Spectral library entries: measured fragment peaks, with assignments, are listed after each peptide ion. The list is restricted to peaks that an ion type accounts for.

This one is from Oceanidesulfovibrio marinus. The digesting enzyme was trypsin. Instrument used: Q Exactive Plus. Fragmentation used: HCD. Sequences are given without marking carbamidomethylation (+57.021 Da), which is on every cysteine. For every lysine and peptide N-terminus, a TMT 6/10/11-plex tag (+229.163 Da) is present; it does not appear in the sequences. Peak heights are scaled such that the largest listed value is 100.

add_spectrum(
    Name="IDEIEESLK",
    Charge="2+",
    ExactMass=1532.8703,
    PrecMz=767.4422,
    peak_list=[
    (230.170, 100, "tag ion"),
    (315.259, 23, "a1"),
    (343.254, 48, "b1"),
    (376.275, 66, "y1"),
    (458.280, 39, "b2"),
    (489.358, 9, "y2"),
    (576.391, 18, "y3"),
    (587.323, 20, "b3"),
    (700.407, 12, "b4"),
    (705.433, 14, "y4"),
    (758.437, 20, "precursor-H2O^2"),
    (829.448, 16, "b5"),
    (834.478, 13, "y5"),
    (947.559, 10, "y6"),
    (958.489, 11, "b6"),
    (1045.525, 7, "b7"),
    (1076.604, 14, "y7"),
    (1191.626, 13, "y8")
]
)
Probability: 99%

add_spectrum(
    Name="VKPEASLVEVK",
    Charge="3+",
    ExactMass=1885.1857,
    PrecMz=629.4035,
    peak_list=[
    (230.170, 100, "tag ion"),
    (301.243, 18, "a1"),
    (329.238, 36, "b1"),
    (343.751, 36, "b2^2"),
    (376.275, 89, "y1"),
    (456.799, 50, "b4^2"),
    (475.343, 77, "y2"),
    (492.318, 23, "b5^2"),
    (526.826, 8, "b6-H2O^2"),
    (535.834, 70, "b6^2"),
    (583.370, 9, "b7-H2O^2"),
    (586.381, 8, "y3-H2O"),
    (592.376, 86, "b7^2"),
    (604.386, 68, "y3"),
    (623.399, 28, "precursor-H2O^3"),
    (641.909, 60, "b8^2"),
    (686.496, 8, "b2"),
    (703.455, 51, "y4"),
    (706.431, 43, "b9^2"),
    (755.963, 13, "b10^2"),
    (779.483, 14, "y10^2"),
    (816.542, 9, "y5"),
    (903.572, 10, "y6"),
    (974.607, 11, "y7"),
    (1200.702, 14, "y9")
]
)
Probability: 99%